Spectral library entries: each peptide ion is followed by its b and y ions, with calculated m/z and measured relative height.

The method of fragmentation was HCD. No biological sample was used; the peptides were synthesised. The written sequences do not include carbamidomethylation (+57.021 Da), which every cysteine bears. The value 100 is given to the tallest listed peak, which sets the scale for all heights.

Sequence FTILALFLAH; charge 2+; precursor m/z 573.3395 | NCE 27
156.077 100 y1
227.114 10 y2
249.123 16 b2
340.198 4 y3
362.207 5 b3
487.266 10 y4
600.350 14 y5
671.388 27 y6
784.472 29 y7
897.556 17 y8

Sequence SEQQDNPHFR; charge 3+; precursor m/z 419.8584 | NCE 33
175.119 26 y1
217.082 32 b2
230.127 13 y3++
278.653 56 y4++
322.187 57 y2
335.675 11 y5++
345.140 3 b3
393.188 13 y6++
457.217 3 y7++
459.246 33 y3
556.299 100 y4
670.342 27 y5
785.369 29 y6
913.427 6 y7

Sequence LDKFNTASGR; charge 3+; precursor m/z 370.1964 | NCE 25
160.090 2 y3++
175.119 8 y1
195.608 1 y4++
229.118 7 b2
232.140 10 y2
246.132 2 y5++
319.172 100 y3
357.213 2 b3
360.190 5 b6++
390.210 49 y4
440.735 23 y8++
491.257 19 y5
498.249 67 y9++
504.282 3 b4
605.300 19 y6
618.325 5 b5
719.372 5 b6
752.369 26 y7

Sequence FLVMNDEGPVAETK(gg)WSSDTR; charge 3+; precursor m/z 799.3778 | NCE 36
175.119 10 y1
261.160 91 b2
276.167 100 y2
360.228 16 b3
391.194 5 y3
478.226 12 y4
547.765 3 y8++
565.258 51 y5
647.805 4 y10++
745.865 5 y12++
751.337 66 y6
774.376 6 y13++
906.403 3 b8
993.475 26 y7
1094.522 38 y8
1223.565 33 y9
1294.602 51 y10
1393.671 10 y11
1490.723 18 y12
1547.745 19 y13
1676.787 5 y14

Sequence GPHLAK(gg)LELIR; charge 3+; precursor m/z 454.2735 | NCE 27
155.081 3 b2
175.119 16 y1
288.203 19 y2
292.140 14 b3
322.211 3 y5++
359.703 18 b6++
401.287 69 y3
405.224 16 b4
443.279 9 y6++
476.262 19 b5
478.798 6 y7++
480.767 7 b8++
530.330 100 y4
535.340 3 y8++
537.309 2 b9++
603.870 8 y9++
643.414 47 y5
652.396 2 y10++
718.399 11 b6
831.484 2 b7

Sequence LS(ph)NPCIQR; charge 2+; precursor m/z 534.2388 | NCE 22
175.119 20 y1
281.090 12 b2
303.178 17 y2
337.176 45 y5++
394.198 16 y6++
395.133 5 b3
416.262 12 y3
576.292 11 y4
673.345 100 y5
787.388 31 y6
954.386 8 y7